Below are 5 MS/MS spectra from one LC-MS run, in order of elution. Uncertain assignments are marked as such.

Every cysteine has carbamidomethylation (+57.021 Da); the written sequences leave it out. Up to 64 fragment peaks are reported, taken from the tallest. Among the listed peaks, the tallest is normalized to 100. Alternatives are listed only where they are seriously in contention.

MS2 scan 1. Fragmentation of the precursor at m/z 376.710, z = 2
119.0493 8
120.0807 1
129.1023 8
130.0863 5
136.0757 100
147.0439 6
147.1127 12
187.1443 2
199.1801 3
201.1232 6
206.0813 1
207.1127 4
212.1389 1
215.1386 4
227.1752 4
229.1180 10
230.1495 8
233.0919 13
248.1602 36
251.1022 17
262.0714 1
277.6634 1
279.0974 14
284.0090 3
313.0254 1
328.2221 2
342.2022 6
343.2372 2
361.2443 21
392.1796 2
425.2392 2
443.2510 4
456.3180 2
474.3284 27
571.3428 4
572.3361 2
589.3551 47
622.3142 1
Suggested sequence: YDILTK
Estimated confidence: fairly confident
Marked peaks:
m/z 129.1023: y1-18
m/z 130.0863: y1-17
m/z 136.0757: immonium Y
m/z 147.1127: y1
m/z 187.1443: int. LT-28
m/z 199.1801: int. IL-28
m/z 201.1232: int. DI-28
m/z 215.1386: int. LT
m/z 227.1752: int. IL
m/z 229.1180: int. DI
m/z 230.1495: y2-18
m/z 248.1602: y2
m/z 251.1022: a2
m/z 279.0974: b2
m/z 328.2221: int. ILT
m/z 342.2022: int. DIL
m/z 343.2372: y3-18
m/z 361.2443: y3
m/z 392.1796: b3
m/z 443.2510: int. DILT
m/z 456.3180: y4-18
m/z 474.3284: y4
m/z 571.3428: y5-18
m/z 589.3551: y5

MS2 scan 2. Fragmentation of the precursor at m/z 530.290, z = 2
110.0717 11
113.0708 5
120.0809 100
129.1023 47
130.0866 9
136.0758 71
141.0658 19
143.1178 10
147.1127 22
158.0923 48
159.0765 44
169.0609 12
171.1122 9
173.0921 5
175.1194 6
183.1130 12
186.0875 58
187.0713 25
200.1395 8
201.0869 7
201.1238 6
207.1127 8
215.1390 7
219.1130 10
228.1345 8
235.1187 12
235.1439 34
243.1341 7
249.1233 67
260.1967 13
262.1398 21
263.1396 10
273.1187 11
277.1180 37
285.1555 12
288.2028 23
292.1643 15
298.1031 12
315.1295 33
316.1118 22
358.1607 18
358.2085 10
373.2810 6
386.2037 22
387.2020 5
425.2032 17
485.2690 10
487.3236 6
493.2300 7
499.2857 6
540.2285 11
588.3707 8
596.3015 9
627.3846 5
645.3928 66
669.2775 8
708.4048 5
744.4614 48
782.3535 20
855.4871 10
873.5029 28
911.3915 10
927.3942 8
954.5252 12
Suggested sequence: N(+0.98)AEVGTNLIK
Estimated confidence: leaning
Close rivals: NAEVGTNLIK as its M+1 isotope (doubtful)
The 1 Da shift has two readings: isotope or deamidation.
Marked peaks for the leading candidate:
m/z 129.1023: y1-18
m/z 130.0866: y1-17
m/z 147.1127: y1
m/z 159.0765: a2
m/z 169.0609: b2-18
m/z 187.0713: b2
m/z 260.1967: y2
m/z 273.1187: int. GTN
m/z 298.1031: b3-18
m/z 316.1118: b3
m/z 373.2810: y3
m/z 386.2037: int. GTNL
m/z 487.3236: y4
m/z 588.3707: y5
m/z 627.3846: y6-18
m/z 645.3928: y6
m/z 669.2775: b7-18
m/z 744.4614: y7
m/z 855.4871: y8-18
m/z 873.5029: y8

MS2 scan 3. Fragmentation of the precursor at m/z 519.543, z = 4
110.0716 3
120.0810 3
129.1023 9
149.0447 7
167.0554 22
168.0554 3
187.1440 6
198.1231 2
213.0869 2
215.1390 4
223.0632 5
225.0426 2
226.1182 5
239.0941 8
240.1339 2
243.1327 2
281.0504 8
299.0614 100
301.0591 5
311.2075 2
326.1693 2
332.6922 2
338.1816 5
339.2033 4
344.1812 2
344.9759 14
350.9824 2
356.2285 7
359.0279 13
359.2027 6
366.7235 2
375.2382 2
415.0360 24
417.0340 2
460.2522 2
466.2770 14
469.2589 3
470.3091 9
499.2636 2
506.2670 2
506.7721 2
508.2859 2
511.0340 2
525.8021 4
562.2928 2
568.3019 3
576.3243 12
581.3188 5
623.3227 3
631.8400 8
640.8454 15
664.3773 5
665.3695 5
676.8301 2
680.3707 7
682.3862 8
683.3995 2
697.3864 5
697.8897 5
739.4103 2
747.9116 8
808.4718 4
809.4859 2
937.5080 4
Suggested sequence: KINPQTLETLEKVDYRK
Estimated confidence: confident
Marked peaks:
m/z 129.1023: y1-18
m/z 326.1693: int. TLE-18
m/z 332.6922: b6-18(2+)
m/z 339.2033: b3-17
m/z 344.1812: int. TLE
m/z 356.2285: b3
m/z 460.2522: y7-18(2+)
m/z 466.2770: y3
m/z 469.2589: y7(2+)
m/z 525.8021: y8(2+)
m/z 576.3243: y9(2+)
m/z 631.8400: y10-18(2+)
m/z 640.8454: y10(2+)
m/z 664.3773: b6-18
m/z 680.3707: y5
m/z 682.3862: b6
m/z 697.3864: y11(2+)
m/z 697.8897: y11(2+) isotope
m/z 739.4103: b13-17(2+)
m/z 747.9116: y12(2+)
m/z 808.4718: y6
m/z 937.5080: y7

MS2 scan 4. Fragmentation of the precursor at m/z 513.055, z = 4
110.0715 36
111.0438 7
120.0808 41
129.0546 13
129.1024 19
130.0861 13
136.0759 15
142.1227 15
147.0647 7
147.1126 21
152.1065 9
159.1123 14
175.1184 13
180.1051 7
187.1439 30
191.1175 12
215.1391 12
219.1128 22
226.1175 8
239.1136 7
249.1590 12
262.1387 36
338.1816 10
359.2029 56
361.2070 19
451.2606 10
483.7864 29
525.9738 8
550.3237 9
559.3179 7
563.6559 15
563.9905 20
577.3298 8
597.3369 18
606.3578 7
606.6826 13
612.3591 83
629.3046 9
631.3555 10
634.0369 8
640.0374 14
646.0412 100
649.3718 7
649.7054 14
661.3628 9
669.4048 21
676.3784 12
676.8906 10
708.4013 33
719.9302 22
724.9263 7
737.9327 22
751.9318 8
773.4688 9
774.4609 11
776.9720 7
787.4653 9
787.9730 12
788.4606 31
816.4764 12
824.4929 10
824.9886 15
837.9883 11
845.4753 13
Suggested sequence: LTSVPTLRRFAVPLHVDK
Estimated confidence: confident
Marked peaks:
m/z 110.0715: immonium H
m/z 120.0808: immonium F
m/z 129.1024: y1-18
m/z 130.0861: y1-17
m/z 147.1126: y1
m/z 187.1439: a2
m/z 191.1175: int. FA-28
m/z 215.1391: b2
m/z 219.1128: int. FA
m/z 262.1387: y2
m/z 361.2070: y3
m/z 550.3237: y14(3+)
m/z 612.3591: y16(3+)
m/z 646.0412: y17(3+)
m/z 708.4013: y6
m/z 719.9302: b13(2+)
m/z 816.4764: y14-17(2+)
m/z 824.9886: y14(2+)

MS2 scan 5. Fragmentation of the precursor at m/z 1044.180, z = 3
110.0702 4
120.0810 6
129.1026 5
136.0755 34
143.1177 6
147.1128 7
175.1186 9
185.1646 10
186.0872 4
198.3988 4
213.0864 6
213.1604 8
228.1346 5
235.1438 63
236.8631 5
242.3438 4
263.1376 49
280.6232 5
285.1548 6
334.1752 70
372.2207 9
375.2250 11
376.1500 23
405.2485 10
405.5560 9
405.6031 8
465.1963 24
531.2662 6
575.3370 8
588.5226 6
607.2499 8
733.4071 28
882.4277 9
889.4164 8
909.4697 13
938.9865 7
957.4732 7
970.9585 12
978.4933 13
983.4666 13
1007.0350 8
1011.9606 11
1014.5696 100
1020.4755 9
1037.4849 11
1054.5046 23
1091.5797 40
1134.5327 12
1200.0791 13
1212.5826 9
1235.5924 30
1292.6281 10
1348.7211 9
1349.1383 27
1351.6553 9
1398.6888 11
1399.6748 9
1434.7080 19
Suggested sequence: YVAVN(+0.98)LATSHPHYDEAGNVLNMGTSIVEK
Estimated confidence: tentative
Close rivals: YVAVNLATSHPHYDEAGNVLNMGTSIVEK as its M+1 isotope (doubtful)
The 1 Da shift has two readings: isotope or deamidation.
Marked peaks for the leading candidate:
m/z 110.0702: immonium H
m/z 129.1026: y1-18
m/z 136.0755: immonium Y
m/z 147.1128: y1
m/z 185.1646: int. VL-28
m/z 213.1604: int. VL
m/z 228.1346: int. LN
m/z 235.1438: a2
m/z 263.1376: b2
m/z 334.1752: b3
m/z 375.2250: y3
m/z 575.3370: y5
m/z 733.4071: y7
m/z 970.9585: b18(2+)
m/z 978.4933: y9
m/z 1011.9606: b19-17(2+)
m/z 1020.4755: b19(2+)
m/z 1037.4849: y19(2+)
m/z 1091.5797: y10
m/z 1200.0791: y22(2+)
m/z 1235.5924: y23(2+)
m/z 1434.7080: y27(2+)

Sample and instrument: Origin (species): Homo sapiens. Protease: trypsin. Ion dissociation was performed by HCD.